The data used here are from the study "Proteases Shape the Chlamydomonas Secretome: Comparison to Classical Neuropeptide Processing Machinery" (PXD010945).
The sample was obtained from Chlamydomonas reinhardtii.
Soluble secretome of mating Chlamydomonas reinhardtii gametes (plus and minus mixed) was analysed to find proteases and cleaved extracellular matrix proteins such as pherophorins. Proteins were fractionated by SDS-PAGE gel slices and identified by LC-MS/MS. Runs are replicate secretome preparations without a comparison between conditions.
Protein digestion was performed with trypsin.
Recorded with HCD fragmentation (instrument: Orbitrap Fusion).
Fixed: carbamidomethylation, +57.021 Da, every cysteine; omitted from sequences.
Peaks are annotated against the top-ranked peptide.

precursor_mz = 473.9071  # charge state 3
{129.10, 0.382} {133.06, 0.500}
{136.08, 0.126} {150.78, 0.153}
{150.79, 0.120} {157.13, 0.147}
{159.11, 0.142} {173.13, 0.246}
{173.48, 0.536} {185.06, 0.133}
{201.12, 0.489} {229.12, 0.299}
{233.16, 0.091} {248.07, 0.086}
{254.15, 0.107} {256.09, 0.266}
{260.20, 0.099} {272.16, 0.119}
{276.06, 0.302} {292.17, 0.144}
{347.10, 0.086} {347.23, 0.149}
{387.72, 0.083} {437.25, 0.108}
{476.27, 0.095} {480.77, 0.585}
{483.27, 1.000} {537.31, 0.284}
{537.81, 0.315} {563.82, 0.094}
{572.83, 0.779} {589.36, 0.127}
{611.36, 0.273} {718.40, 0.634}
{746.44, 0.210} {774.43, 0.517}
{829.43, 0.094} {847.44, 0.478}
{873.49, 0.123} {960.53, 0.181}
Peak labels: 483.27 (y4), 611.36 (y5 +K), 774.43 (y6 +Y), 387.72 (y6++), 873.49 (y7 +V), 437.25 (y7++), 960.53 (y8 +S), 480.77 (y8++), 537.31 (y9++ +L), 572.83 (y10++ +A), 276.06 (b2 +DC), 347.10 (b3 +A), 563.82 (y10-H2O++), 248.07 (a2), 173.13 (internal-LS-CO), 201.12 (internal-LS), 254.15 (internal-ALS-H2O), 272.16 (internal-ALS), 292.17 (internal-YK), 136.08 (Imm-Y), 537.81 (y9++ iso1)
Peptide candidates: {"DCALSVYKPNPR": "very strong, 99%"}
Mods: only the fixed ones
Molecular formula: C61H98N18O19S
Error: +1.3 ppm
Bonds covered: 7 of 11
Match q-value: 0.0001
Residues whose order the peaks leave open: D1-C2, P9-R12
Apparently also in the isolation window: VEELESLK, charge 2, m/z 473.76; its peaks: 229.12 (b2), 260.20 (y2), 347.23 (y3), 476.27 (y4), 589.36 (y5), 718.40 (y6), 847.44 (y7)